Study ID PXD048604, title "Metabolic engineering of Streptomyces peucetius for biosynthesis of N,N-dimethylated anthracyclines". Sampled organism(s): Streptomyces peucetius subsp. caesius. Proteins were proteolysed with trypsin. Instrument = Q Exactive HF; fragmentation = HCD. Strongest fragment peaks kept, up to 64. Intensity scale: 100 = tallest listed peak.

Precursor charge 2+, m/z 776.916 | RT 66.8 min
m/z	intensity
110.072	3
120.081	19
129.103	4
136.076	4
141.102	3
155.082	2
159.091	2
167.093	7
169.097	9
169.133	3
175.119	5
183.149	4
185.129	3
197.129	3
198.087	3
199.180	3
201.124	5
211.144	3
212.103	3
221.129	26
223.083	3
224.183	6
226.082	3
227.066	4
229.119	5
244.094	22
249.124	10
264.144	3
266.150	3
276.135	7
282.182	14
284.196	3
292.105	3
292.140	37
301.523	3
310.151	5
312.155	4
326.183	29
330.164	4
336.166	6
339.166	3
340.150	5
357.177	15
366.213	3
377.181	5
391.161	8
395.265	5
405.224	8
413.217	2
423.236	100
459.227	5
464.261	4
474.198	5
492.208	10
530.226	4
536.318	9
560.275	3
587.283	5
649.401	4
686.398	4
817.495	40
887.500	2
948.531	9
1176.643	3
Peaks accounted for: y2 326.183 | y3 423.236 | y4 536.318 | y5 649.401 | y7 817.495 | y8 948.531 | y10 1176.643 | b2 249.124 | b3 377.181 | b4 492.208 | y3-18 405.224 | b4-18 474.198 | b5-18 587.283 | a2 221.129 | int(PA-28) 141.102 | int(PA) 169.097 | int(LP-28) 183.149 | int(AI) 185.129 | int(DL-28) 201.124 | int(LP) 211.144 | int(DL) 229.119 | int(QD) 244.094 | int(PH(cam)-28) 264.144 | int(FQ) 276.135 | int(PAI) 282.182 | int(PH(cam)) 292.140 | int(QDL) 357.177 | int(FQD) 391.161 | int(PAIL) 395.265 | int(PAILPH(cam)) 686.398 | imm H 110.072 | imm F 120.081
Peptide: TFQDLMPAILPH(cam)L (75%)
Precursor neutral mass: 1551.817 Da